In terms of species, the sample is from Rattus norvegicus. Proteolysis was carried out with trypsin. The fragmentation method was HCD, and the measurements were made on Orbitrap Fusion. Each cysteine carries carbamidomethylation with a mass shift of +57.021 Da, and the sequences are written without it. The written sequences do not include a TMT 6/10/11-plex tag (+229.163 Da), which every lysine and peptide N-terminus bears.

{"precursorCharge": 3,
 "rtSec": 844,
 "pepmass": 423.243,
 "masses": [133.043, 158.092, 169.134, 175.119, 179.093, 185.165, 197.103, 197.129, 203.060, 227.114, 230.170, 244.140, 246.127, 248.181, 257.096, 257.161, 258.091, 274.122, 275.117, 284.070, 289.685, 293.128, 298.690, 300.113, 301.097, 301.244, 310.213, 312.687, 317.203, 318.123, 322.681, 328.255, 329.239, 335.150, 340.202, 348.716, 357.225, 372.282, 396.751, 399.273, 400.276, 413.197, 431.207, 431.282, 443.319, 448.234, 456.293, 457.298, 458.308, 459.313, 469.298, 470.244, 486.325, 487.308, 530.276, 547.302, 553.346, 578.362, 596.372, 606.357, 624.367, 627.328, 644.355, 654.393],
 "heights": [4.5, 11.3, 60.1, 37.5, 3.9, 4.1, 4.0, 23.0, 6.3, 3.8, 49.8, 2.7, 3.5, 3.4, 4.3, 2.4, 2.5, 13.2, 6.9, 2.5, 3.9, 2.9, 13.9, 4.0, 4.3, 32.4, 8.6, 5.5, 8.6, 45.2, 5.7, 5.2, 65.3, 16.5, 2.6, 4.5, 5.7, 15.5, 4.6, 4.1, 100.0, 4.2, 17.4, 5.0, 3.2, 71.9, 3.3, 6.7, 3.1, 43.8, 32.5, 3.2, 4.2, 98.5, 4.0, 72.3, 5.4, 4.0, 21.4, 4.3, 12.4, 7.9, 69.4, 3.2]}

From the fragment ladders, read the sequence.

From precursor m/z 423.243 and charge 3+, the neutral mass comes to 1266.707 Da.

With water plus a proton (19.018) as the starting point, the y ladder from the C-terminus reads:
y1 175.119: +156.101 = R
y2 335.150: +160.031 = C(+57.02)
y3 448.234: +113.084 = L/I
y4 547.302: +99.068 = V
y5 644.355: +97.053 = P
Last y ion to whole peptide (MH+): 623.36 = a gap (residues unknown)

b ions in order from the N-terminus, measured from a proton (1.007):
b1 329.239: +328.232 = V with the terminal +229.16
b2 400.276: +71.037 = A
b3 487.308: +87.032 = S
b4 624.367: +137.059 = H

matched_peptide = VASHPVLCR; calculated_mass = 1266.707 Da. Telling L from I takes more than these masses.

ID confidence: 99%
Labelled peaks:
* 133.04 = imm C(cam)
* 158.09 = y1-NH3+
* 169.13 = internal-PV-CO
* 175.12 = y1+
* 197.13 = internal-PV
* 230.17 = cleaved tag
* 246.13 = internal-LC-CO
* 274.12 = internal-LC
* 301.24 = a1+
* 310.21 = internal-PVL
* 312.69 = b4++
* 318.12 = y2-NH3+
* 322.68 = y5++
* 329.24 = b1+
* 335.15 = y2+
* 372.28 = a2+
* 400.28 = b2+
* 431.21 = y3-NH3+
* 448.23 = y3+
* 459.31 = a3+
* 469.30 = b3-H2O+
* 470.24 = y8++
* 487.31 = b3+
* 530.28 = y4-NH3+
* 547.30 = y4+
* 596.37 = a4+
* 606.36 = b4-H2O+
* 624.37 = b4+
* 627.33 = y5-NH3+
* 644.36 = y5+